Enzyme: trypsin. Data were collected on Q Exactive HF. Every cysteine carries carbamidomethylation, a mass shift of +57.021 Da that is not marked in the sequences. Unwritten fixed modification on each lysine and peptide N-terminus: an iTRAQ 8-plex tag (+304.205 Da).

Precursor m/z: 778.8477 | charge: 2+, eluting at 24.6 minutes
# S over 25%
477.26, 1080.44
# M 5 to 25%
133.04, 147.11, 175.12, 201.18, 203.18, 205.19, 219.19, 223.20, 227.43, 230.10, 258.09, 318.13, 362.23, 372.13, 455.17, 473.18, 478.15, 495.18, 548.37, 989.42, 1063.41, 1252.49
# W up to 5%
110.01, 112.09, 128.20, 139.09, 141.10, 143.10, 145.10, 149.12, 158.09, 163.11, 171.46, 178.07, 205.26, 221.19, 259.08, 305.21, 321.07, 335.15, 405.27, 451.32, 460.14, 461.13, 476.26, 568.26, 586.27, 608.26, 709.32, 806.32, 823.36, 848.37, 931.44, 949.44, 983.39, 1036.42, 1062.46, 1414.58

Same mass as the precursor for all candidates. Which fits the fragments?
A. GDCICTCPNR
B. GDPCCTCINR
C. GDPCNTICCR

C

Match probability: 99%
Peak labels: y1 at 175.12, y2 at 335.15, y3 at 495.18, y4 at 608.26, y5 at 709.32, y6 at 823.36, y7 at 983.39, y8 at 1080.44, b1 at 362.23, b2 at 477.26, b5 at 848.37, b6 at 949.44, y1-NH3 at 158.09, y2-NH3 at 318.13, y3-NH3 at 478.15, y6-NH3 at 806.32, y8-NH3 at 1063.41, b6-H2O at 931.44, internal PC-CO at 230.10, internal PC at 258.09, internal CC at 321.07, internal PCN at 372.13, internal PCNT at 473.18, imm R-NH3 at 112.09, imm C(cam) at 133.04